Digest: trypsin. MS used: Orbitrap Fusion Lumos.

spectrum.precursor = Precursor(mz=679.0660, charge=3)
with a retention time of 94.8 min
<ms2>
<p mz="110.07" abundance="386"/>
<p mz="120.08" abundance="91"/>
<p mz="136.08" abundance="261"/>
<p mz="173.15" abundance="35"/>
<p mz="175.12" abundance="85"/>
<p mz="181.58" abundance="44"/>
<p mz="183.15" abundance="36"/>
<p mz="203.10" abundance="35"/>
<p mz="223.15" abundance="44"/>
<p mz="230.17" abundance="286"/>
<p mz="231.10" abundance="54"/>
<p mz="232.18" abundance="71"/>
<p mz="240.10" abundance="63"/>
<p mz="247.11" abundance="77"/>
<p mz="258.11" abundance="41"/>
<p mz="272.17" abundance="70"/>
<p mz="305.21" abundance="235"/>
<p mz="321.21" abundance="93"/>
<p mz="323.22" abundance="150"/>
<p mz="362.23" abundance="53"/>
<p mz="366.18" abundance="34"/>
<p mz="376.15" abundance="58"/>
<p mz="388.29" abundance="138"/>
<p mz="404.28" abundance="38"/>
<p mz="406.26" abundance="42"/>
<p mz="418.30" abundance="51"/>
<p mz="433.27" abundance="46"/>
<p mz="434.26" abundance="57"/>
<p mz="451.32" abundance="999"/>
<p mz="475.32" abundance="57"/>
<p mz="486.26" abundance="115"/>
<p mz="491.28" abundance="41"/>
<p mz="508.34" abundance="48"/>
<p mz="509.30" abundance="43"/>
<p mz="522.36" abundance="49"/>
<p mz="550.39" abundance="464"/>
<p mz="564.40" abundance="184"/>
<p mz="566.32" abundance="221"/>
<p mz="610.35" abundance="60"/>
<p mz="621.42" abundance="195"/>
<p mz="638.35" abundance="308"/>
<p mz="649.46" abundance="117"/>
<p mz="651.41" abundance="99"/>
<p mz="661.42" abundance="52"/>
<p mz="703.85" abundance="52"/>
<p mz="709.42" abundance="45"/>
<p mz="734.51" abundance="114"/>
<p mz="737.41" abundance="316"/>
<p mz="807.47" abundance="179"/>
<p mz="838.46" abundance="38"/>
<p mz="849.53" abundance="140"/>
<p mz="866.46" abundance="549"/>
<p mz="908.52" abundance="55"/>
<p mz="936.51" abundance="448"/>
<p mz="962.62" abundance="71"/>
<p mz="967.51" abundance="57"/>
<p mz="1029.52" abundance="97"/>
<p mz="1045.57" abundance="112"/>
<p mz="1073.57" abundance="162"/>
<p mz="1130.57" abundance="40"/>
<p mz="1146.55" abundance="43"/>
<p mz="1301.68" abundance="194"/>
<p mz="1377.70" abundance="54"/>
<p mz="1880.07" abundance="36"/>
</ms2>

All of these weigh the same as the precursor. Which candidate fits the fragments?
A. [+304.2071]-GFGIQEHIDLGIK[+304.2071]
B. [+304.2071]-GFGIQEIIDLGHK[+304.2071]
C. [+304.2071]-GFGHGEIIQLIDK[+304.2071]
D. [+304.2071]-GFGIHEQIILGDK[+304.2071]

A; [+304.2071]-GFGIQEHIDLGIK[+304.2071]. Matched ions (b and y): 13 for A, 6 for B, 4 for C and 7 for D.

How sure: 99%
Ion assignments: imm. H at 110.07; imm. F at 120.08; int. QE-H2O at 240.10; int. QE at 258.11; whole tag at 305.21; b1 at 362.23; int. HID at 366.18; y1 at 451.32; b2 at 509.30; y2 at 564.40; b3 at 566.32; y3 at 621.42; y4 at 734.51; b5 at 807.47; y5 at 849.53; a6 at 908.52; b6 at 936.51; y6 at 962.62; a7 at 1045.57; b7 at 1073.57; b9 at 1301.68